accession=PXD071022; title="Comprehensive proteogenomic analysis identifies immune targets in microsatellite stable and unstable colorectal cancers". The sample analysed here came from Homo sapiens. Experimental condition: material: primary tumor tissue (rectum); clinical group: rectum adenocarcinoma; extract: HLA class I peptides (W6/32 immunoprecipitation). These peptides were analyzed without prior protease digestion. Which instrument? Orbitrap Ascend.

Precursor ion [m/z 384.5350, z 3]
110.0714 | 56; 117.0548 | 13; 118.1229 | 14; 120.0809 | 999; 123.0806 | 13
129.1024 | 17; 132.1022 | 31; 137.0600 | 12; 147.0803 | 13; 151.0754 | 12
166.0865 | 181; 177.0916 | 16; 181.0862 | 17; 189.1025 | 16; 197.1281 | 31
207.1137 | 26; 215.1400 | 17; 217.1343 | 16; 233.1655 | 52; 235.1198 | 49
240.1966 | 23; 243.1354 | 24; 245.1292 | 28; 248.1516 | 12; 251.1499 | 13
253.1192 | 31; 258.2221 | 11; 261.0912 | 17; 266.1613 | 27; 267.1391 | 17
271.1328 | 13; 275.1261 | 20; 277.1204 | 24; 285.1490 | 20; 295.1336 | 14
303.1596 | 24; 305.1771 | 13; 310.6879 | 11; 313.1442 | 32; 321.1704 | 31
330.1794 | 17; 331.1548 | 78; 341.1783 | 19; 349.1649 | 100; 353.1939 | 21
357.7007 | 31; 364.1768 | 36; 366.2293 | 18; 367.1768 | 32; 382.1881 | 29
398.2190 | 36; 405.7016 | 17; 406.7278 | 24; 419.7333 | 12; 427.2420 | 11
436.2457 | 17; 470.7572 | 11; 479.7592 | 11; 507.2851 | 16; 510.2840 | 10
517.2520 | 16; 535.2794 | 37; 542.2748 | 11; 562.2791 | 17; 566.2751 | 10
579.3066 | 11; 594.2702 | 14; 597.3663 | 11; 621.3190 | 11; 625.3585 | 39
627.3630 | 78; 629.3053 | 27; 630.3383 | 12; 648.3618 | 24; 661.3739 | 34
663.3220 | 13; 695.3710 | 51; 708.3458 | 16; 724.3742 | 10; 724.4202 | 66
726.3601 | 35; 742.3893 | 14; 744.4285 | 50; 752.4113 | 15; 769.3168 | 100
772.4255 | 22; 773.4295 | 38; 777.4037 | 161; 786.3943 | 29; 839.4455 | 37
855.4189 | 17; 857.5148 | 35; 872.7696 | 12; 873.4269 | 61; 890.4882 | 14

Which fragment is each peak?
166.09 (y1); 253.12 (y2); 303.16 (y7+++); 245.13 (b2); 382.19 (b3); 510.28 (b4); 786.39 (b6); 364.18 (b3-H2O); 217.13 (a2); 542.27 (internal HKFE); 752.41 (internal PHKFEI); 110.07 (imm H); 120.08 (imm F)

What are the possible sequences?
{"FPHKFEISF": 0.99}